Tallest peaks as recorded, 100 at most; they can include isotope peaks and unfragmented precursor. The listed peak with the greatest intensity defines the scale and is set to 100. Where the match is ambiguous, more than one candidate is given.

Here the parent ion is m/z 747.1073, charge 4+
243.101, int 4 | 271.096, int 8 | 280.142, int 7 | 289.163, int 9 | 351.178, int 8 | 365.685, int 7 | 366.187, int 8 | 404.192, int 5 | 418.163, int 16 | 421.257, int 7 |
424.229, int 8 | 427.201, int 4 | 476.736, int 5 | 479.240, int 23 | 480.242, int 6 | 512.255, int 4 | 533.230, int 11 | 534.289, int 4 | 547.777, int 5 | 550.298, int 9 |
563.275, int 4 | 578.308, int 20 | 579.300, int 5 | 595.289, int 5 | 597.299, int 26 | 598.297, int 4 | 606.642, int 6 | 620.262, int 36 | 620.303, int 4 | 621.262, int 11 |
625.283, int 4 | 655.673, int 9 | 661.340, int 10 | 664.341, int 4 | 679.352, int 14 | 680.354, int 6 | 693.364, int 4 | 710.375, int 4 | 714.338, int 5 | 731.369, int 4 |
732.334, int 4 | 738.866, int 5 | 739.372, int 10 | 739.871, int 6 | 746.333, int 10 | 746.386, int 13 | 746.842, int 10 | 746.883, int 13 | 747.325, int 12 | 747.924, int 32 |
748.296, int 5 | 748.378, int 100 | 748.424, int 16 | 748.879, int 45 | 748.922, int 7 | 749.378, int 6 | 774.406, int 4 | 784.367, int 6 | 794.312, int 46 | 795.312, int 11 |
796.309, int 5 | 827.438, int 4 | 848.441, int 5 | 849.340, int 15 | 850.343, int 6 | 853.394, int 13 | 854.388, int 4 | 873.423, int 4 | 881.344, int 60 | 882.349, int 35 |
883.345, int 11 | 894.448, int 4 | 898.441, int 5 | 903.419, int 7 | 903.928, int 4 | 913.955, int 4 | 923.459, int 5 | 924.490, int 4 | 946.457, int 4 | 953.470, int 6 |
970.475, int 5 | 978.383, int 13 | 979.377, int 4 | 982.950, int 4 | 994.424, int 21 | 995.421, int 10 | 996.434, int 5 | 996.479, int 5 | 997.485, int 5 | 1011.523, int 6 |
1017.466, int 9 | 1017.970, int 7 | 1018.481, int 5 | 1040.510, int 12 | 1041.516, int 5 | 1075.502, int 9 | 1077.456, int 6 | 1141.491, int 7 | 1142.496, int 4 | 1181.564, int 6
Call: AHAAQVTC[+71.0371]VAASPHKDSVFLSC[+71.0371]SEDNR
Confidence: very high, 99%
Modifications: propionamide on C8 and propionamide on C22
Backbone bonds with an ion: 19 of 26
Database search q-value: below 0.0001
Protein match: Methylosome protein WDR77 (WDR77, Q9BQA1)
Location: 165-191
Organism: Homo sapiens
Peak annotations:
  280.142 b3
  289.163 y2
  351.178 b4
  404.192 y3
  427.201 b8(2+)
  476.736 b9(2+)
  479.240 b5
  480.242 b5 isotope
  512.255 b10(2+)
  533.230 y4
  547.777 b11(2+)
  578.308 b6
  620.262 y5
  621.262 y5 isotope
  661.340 b7-H2O
  664.341 int(PHKDSV)
  679.352 b7
  680.354 b7 isotope
  731.369 b21(3+)
  794.312 y6
  795.312 y6 isotope
  796.309 y6 2nd isotope
  853.394 b8
  873.423 b17(2+)
  881.344 y7
  882.349 y7 isotope
  883.345 y7 2nd isotope
  913.955 b18-H2O(2+)
  994.424 y8
  995.421 y8 isotope
  996.479 b19(2+)
  1017.466 y18(2+)
  1017.970 y18(2+) isotope
  1141.491 y9
  1142.496 y9 isotope
  1181.564 b12

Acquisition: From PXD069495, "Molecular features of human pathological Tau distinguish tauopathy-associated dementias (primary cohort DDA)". This sample is of Homo sapiens origin. Experimental condition: material: cerebral cortex; clinical group: chronic traumatic encephalopathy; extract: sarkosyl-insoluble fraction. The proteins underwent trypsin digestion. The instrument in this experiment was timsTOF Pro.